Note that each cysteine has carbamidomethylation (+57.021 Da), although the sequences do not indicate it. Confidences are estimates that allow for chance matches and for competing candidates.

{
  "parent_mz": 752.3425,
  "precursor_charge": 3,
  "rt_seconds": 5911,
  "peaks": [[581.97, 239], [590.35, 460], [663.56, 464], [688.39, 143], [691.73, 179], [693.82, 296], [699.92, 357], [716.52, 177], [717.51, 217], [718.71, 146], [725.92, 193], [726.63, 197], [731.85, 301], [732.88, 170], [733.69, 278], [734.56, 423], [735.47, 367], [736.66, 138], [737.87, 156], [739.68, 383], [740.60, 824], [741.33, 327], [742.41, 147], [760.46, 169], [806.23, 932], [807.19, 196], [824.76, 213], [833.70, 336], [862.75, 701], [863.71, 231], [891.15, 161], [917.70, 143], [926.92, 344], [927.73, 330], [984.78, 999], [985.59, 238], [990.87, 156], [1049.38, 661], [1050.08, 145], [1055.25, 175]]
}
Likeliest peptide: no confident match

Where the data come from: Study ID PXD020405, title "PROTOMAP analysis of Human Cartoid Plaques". Organism: Homo sapiens. The digesting enzyme was trypsin. Peptide fragmentation: CID. Low-resolution MS/MS; allow 0.5 m/z on fragment masses.